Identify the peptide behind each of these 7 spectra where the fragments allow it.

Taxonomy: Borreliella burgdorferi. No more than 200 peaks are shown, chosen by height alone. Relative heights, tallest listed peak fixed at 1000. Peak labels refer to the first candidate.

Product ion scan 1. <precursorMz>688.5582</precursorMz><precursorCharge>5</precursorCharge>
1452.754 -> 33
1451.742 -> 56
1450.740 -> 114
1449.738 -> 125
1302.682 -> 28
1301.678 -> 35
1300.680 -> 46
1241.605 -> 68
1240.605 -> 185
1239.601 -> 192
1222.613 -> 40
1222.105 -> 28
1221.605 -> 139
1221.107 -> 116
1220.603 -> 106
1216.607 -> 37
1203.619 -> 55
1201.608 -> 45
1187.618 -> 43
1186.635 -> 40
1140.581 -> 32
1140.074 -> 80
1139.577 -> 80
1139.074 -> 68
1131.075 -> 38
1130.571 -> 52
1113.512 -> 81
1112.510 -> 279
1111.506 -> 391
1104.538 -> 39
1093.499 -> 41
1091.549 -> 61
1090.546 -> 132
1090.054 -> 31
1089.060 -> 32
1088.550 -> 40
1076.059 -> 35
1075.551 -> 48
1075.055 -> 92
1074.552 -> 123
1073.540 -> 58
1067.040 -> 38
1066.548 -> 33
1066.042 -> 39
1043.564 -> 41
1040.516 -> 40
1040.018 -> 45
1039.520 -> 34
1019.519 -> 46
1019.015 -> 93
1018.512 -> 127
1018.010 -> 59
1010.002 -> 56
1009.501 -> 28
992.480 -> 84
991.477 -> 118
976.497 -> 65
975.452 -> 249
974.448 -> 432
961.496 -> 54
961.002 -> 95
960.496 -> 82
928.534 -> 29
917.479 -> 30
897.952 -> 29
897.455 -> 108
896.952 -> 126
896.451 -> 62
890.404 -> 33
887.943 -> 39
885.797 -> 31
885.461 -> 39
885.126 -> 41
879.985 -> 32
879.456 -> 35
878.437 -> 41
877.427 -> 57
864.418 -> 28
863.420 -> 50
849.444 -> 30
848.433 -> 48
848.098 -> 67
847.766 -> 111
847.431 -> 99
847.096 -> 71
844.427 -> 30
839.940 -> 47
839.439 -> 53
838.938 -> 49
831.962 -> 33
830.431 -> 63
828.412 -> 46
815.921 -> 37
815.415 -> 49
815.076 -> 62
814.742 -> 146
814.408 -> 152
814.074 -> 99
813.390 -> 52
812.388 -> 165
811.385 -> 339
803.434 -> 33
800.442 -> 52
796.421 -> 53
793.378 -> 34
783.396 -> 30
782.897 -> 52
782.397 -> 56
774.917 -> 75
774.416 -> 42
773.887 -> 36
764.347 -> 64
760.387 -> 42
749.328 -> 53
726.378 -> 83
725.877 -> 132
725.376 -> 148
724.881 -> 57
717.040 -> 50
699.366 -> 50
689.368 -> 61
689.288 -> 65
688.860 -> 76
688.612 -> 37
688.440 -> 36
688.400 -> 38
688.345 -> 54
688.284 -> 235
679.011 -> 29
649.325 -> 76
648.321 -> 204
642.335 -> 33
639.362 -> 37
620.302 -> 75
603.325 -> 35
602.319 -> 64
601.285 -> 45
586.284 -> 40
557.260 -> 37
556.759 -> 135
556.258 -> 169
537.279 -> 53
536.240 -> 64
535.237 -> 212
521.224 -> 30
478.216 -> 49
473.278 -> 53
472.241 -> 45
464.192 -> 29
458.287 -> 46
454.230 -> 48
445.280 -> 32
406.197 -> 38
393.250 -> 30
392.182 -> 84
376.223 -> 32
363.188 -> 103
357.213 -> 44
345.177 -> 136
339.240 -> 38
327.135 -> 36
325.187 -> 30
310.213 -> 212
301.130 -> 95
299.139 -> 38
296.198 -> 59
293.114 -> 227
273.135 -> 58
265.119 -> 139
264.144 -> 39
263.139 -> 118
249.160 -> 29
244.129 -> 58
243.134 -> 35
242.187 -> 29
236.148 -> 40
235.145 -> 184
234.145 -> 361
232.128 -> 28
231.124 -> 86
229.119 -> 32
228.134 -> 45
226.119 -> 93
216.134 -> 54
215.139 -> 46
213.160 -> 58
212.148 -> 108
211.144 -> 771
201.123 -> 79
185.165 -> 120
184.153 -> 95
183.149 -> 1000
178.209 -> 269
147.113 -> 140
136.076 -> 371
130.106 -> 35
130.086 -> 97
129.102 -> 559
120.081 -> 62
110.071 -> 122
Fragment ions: none
Leading candidate: no confident match
Precursor neutral mass: 3437.755 Da

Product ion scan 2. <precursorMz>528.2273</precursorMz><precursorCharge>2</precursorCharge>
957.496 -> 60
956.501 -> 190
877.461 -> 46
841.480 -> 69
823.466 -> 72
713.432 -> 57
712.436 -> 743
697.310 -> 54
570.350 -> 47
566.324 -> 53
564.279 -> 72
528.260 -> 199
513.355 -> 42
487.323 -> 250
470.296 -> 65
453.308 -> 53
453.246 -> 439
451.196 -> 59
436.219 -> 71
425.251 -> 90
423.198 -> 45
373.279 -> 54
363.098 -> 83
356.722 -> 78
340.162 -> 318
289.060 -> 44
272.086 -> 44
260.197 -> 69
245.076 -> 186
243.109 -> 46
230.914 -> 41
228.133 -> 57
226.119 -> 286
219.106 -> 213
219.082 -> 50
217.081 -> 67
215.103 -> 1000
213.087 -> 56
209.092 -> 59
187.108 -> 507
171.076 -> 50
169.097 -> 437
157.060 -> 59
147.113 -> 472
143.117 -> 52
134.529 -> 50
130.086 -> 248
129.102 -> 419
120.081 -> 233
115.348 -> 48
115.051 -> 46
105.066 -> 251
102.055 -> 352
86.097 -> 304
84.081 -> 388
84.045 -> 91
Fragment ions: none
Leading candidate: no peptide assigned
Precursor neutral mass: 1054.440 Da

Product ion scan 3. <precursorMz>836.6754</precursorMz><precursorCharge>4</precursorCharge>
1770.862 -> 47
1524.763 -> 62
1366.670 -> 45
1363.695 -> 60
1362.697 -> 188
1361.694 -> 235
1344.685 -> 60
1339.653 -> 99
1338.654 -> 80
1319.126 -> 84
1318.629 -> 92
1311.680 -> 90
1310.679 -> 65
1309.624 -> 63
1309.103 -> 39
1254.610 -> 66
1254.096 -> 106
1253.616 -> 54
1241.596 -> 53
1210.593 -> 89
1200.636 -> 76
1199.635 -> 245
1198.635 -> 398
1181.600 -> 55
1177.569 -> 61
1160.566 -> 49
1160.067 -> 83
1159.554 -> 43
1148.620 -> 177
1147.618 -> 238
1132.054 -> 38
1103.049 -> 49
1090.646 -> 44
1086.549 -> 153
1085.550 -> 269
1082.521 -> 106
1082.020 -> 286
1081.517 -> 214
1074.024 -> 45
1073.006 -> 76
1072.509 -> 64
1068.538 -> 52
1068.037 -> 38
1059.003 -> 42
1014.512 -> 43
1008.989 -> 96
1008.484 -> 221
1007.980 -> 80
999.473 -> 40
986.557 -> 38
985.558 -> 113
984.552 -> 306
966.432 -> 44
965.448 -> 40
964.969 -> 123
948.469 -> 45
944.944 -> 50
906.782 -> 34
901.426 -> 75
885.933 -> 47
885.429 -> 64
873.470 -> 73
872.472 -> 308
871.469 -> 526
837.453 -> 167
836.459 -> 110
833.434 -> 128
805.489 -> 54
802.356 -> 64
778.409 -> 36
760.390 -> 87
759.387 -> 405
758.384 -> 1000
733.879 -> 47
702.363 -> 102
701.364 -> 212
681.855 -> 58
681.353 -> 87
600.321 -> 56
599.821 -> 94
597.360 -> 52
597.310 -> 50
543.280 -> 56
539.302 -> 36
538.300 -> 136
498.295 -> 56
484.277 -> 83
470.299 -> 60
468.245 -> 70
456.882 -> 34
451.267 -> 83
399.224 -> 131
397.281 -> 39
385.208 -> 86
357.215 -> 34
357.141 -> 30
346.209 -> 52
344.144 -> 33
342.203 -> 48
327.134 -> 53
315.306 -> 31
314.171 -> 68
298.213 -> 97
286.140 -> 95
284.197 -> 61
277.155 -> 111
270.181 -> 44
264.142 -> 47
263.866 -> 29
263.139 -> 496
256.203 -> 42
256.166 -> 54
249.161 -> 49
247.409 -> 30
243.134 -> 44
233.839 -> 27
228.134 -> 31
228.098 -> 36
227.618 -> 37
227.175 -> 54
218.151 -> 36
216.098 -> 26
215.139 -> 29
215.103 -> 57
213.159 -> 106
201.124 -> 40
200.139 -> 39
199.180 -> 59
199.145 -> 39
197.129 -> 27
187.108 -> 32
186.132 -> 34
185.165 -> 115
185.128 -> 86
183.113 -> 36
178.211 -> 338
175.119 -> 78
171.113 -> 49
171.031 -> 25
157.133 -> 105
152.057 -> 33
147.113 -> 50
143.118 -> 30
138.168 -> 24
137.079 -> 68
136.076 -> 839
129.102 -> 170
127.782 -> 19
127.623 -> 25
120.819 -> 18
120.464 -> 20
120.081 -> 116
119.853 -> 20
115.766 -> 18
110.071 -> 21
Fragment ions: none
Leading candidate: unassigned
Precursor neutral mass: 3342.672 Da

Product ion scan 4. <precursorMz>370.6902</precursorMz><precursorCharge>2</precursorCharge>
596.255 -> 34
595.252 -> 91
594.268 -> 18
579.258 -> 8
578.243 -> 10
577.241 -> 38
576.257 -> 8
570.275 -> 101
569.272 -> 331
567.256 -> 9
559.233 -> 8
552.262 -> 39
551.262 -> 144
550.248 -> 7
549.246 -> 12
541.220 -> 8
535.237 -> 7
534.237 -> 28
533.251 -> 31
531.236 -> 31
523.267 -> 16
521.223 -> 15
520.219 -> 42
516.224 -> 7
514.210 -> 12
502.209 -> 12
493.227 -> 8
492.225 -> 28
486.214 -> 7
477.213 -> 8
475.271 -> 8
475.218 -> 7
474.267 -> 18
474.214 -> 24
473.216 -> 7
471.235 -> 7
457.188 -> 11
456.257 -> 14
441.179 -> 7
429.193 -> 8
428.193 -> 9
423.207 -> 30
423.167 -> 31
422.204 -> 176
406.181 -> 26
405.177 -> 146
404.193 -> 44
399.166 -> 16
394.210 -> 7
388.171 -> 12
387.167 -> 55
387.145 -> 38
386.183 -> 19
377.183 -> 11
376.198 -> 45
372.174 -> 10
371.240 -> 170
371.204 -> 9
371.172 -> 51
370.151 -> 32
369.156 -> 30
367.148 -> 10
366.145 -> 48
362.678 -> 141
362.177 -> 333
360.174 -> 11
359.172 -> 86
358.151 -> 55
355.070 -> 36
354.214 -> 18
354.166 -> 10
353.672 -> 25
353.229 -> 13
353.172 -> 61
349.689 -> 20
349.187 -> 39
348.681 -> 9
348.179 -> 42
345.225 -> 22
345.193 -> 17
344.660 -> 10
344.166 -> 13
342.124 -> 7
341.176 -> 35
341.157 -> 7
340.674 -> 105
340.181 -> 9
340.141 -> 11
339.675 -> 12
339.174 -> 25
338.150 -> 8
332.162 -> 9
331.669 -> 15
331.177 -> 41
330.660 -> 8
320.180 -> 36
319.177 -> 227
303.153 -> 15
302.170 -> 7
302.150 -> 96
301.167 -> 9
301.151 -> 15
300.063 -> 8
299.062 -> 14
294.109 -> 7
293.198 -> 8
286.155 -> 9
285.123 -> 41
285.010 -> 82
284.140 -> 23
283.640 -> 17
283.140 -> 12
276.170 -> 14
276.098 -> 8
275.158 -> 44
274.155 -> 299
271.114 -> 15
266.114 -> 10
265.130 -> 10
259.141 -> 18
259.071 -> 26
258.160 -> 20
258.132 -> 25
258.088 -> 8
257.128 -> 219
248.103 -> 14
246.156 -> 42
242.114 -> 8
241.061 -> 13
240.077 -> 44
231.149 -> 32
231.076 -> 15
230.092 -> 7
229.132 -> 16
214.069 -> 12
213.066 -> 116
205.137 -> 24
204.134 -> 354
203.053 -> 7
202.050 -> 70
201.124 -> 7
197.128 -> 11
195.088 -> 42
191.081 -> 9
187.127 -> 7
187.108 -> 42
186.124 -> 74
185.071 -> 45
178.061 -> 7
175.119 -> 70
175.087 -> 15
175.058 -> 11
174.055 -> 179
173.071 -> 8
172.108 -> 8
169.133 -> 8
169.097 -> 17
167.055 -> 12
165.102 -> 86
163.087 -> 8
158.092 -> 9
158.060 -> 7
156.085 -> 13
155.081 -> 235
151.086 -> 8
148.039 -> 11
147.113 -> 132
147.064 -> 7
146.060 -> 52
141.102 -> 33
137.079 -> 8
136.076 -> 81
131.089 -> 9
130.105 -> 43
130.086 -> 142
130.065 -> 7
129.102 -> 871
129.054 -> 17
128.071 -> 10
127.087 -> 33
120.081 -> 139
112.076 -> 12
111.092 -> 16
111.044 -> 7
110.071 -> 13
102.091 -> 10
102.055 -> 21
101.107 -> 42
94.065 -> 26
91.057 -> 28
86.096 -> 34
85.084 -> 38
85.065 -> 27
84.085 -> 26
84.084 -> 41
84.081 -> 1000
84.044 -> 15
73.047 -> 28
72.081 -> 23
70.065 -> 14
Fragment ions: y1+ +K at 147.113 | y2+ +G at 204.134 | b2+ +KG at 186.124 | b6+ at 594.268 | y1-H2O+ at 129.102 | y1-NH3+ at 130.086 | y2-NH3+ at 187.108 | y6-NH3+ at 595.252 | b2-NH3+ at 169.097 | b4-NH3+ at 353.229 | b5-NH3+ at 520.219 | b6-H2O+ at 576.257 | b6-NH3+ at 577.241 | a1+ at 101.107 | p-NH3++ at 362.177 | Imm-K-NH3 at 84.081 | Imm-L/I at 86.096 | y1-H2O+ isotope at 130.105 | y1-NH3+ isotope at 131.089 | b2+ isotope at 187.127 | y2+ isotope at 205.137 | p-NH3++ isotope at 362.678 | b5-NH3+ isotope at 521.223 | b6-NH3+ isotope at 578.243 | y6-NH3+ isotope at 596.255
Leading candidate: KGLAS[Phospho]GK - 98%
Chemical formula: C28H54N9O12P
Error: +3.9 ppm
Precursor neutral mass: 739.366 Da

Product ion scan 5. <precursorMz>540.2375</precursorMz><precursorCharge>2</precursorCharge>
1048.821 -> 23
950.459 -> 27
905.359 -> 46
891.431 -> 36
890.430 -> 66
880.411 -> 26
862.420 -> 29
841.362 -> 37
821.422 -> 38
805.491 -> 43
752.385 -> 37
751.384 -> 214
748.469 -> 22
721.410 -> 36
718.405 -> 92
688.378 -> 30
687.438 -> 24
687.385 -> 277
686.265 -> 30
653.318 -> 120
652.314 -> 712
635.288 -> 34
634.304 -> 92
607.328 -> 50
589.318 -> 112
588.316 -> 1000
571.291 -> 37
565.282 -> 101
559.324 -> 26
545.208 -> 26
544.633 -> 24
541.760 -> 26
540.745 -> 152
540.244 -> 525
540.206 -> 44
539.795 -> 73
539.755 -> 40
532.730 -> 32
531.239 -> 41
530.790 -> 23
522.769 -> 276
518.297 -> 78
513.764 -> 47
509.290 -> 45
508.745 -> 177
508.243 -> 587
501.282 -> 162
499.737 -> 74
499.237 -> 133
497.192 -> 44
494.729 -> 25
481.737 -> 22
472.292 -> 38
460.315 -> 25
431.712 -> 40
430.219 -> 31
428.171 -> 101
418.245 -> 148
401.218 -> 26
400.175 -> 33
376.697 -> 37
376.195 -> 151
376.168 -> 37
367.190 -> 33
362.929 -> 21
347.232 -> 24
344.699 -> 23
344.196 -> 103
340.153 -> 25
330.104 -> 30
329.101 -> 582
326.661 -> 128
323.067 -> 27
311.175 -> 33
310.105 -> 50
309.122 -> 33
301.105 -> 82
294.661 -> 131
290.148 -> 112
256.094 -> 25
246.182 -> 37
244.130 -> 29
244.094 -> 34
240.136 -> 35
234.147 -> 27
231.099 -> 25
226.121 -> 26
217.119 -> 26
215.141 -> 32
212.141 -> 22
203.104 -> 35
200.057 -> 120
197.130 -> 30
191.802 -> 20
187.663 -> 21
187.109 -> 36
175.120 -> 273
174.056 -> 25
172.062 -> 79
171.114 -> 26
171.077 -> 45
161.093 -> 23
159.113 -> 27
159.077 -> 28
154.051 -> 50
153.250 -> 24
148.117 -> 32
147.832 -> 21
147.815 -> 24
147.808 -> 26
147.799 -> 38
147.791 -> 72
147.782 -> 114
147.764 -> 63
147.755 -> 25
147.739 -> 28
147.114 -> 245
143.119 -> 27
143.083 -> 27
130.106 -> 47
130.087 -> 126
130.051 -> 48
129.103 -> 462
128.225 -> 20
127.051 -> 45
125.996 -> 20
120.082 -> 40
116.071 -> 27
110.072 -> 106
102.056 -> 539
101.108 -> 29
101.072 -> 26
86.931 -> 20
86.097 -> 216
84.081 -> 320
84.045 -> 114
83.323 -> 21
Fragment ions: none
Leading candidate: no confident match
Precursor neutral mass: 1078.460 Da

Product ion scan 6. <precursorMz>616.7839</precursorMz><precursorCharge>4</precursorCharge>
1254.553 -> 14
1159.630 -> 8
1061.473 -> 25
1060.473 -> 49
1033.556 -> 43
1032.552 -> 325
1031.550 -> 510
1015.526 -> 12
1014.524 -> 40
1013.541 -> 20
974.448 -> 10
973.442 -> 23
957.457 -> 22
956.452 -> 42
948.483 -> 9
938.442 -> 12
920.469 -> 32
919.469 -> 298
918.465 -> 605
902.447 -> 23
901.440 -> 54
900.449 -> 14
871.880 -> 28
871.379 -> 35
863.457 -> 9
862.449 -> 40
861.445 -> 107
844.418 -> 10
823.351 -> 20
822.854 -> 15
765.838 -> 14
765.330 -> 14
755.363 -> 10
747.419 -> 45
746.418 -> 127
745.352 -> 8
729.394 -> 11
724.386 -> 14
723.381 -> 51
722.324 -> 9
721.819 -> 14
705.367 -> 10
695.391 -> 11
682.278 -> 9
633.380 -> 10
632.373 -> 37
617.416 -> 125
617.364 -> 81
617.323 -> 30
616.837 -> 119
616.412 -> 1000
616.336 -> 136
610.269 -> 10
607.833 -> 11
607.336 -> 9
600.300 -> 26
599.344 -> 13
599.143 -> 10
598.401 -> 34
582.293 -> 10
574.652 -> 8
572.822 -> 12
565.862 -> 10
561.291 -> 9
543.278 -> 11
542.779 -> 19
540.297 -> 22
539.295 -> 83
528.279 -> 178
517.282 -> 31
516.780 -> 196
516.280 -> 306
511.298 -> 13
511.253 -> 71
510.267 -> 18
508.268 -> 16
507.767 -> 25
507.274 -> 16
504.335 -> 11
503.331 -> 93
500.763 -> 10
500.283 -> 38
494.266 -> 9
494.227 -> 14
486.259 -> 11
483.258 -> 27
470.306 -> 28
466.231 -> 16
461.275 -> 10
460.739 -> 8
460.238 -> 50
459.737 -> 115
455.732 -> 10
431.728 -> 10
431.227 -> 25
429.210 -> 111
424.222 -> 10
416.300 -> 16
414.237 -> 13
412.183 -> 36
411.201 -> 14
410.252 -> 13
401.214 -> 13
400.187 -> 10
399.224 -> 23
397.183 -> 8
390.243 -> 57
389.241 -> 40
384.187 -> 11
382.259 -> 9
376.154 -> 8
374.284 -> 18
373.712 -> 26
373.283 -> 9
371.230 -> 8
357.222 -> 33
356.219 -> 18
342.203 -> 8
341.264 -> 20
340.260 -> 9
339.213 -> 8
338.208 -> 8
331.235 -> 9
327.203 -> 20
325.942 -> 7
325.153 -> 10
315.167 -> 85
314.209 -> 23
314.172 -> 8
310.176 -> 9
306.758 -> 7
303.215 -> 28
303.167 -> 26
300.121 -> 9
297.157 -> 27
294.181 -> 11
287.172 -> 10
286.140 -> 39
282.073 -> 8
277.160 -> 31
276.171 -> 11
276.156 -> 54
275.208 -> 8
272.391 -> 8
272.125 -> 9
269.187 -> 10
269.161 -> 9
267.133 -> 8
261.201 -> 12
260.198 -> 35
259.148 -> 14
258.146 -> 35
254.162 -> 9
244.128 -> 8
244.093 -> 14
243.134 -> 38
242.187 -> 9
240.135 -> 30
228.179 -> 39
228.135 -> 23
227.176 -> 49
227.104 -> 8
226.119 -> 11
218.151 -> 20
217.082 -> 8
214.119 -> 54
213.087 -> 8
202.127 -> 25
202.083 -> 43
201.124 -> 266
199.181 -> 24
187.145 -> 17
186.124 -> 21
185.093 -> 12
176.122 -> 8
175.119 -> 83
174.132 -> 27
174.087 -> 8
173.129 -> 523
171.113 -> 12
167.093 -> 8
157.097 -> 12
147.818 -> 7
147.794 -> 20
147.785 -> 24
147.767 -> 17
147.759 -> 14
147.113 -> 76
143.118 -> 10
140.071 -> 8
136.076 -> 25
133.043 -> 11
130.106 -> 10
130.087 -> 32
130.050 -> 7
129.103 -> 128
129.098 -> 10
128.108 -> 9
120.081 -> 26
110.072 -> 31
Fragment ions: none
Leading candidate: none found
Precursor neutral mass: 2463.106 Da

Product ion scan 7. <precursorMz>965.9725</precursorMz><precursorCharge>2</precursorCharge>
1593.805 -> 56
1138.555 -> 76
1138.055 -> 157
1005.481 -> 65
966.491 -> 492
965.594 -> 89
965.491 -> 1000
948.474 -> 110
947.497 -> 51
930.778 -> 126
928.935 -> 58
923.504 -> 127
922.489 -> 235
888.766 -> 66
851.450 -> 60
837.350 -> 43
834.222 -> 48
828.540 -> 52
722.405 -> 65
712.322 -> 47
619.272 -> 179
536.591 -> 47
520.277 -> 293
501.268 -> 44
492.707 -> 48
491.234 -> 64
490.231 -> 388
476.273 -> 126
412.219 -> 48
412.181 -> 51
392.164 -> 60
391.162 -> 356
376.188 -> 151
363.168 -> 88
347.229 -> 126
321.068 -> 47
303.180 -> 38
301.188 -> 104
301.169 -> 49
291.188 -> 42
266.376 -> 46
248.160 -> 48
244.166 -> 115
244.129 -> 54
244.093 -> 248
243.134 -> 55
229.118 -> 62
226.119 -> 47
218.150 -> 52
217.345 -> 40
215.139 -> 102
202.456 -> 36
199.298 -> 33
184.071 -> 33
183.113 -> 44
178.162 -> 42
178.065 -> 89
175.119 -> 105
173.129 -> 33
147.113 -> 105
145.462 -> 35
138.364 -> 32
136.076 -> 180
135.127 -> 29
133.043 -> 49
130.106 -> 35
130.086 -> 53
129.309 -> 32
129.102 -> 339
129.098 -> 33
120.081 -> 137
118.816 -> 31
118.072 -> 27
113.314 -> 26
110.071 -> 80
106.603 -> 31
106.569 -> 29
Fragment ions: none
Leading candidate: not identified
Precursor neutral mass: 1929.930 Da